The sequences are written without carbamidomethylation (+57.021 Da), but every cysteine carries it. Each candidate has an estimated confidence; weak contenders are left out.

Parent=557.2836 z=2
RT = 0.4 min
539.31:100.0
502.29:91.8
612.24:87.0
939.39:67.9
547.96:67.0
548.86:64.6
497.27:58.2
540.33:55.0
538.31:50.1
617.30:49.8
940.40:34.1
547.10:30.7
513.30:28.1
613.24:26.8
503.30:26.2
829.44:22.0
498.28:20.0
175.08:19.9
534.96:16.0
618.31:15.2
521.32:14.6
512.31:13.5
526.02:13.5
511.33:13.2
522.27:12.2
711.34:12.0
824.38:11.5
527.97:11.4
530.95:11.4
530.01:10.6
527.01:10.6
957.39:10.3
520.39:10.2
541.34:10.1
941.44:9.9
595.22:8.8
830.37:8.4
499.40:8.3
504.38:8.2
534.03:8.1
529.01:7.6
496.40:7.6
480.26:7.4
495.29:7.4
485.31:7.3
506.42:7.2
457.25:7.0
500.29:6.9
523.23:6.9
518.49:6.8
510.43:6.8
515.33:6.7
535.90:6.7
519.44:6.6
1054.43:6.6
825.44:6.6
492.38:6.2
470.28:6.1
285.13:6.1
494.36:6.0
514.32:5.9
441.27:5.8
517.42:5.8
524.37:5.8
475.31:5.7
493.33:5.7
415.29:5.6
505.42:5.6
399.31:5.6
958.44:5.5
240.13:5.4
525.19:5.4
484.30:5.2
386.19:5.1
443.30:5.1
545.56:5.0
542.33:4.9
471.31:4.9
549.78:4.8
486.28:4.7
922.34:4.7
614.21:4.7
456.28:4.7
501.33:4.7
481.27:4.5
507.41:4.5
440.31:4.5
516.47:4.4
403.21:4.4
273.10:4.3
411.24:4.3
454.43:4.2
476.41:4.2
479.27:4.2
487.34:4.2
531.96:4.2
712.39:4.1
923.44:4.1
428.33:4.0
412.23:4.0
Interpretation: RQPDDVLDR
Reliability: 99%
Next best: nothing close
Explained intensity: 47%
Bond coverage: 7 of 8
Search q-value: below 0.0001
Observed mass: 1112.553 Da
Order not fixed by the main ion series: P3-D4
Interpreted peaks: {"502.29": "y4", "612.24": "b5", "939.39": "b8", "547.96": "precursor-H2O^2", "497.27": "b4", "617.30": "y5", "940.40": "b8+i", "613.24": "b5+i", "503.30": "y4+i", "829.44": "y7", "498.28": "b4+i", "175.08": "y1", "618.31": "y5+i", "711.34": "b6", "824.38": "b7", "957.39": "y8", "595.22": "b5-NH3", "830.37": "y7+i", "480.26": "b4-NH3", "485.31": "y4-NH3", "825.44": "b7+i", "285.13": "b2", "958.44": "y8+i", "484.30": "y4-H2O", "386.19": "y3-NH3", "922.34": "b8-NH3", "403.21": "y3", "273.10": "y2-NH3", "712.39": "b6+i"}

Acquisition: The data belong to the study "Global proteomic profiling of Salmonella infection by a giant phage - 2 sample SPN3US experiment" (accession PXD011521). The proteins had been digested by trypsin. Instrument of acquisition: LTQ Orbitrap Velos. MS2 resolution: low (0.5 m/z tolerance).